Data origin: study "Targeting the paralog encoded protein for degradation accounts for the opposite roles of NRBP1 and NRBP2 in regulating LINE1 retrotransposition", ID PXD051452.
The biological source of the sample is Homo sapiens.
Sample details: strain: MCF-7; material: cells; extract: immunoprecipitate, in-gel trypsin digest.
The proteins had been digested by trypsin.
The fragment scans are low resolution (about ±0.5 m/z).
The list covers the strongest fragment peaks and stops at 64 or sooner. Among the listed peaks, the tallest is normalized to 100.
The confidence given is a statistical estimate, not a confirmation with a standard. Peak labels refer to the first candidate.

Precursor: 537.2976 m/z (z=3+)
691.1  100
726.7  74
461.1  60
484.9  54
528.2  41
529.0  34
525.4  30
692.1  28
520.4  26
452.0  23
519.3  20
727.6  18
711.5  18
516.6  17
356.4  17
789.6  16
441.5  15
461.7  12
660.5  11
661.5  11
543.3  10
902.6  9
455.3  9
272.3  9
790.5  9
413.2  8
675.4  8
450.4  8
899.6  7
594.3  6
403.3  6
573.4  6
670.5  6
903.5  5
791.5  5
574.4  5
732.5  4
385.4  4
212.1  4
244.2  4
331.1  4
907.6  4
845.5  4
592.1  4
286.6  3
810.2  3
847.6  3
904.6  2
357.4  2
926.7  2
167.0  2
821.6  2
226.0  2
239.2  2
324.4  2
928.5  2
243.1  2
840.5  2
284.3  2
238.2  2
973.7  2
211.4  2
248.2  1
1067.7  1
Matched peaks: 244.2 (y2 +PK), 543.3 (y5 +PTT), 272.3 (y5^2), 711.5 (y7 +PA), 356.4 (y7^2), 840.5 (y8 +E), 592.1 (y11^2 +TLK), 691.1 (y13^2 +PT), 461.1 (y13^3), 726.7 (y14^2 +A), 899.6 (b9), 450.4 (b9^2), 1067.7 (b11 +PA), 732.5 (b15^2), 212.1 (b3-H2O), 441.5 (b9-H2O^2), 484.9 (y9^2 or y14^3), 525.4 (b11-H2O^2 or y5-H2O)
Proposed peptides:
#1 GTAPTTLKEPAPTTPK (high, 99%)
Chemical formula: C71H120N18O24
Observed mass: 1608.871 Da
Residues the ladder does not order: G1-T2, P4-T5, T6-K8, P10-A11, P12-T14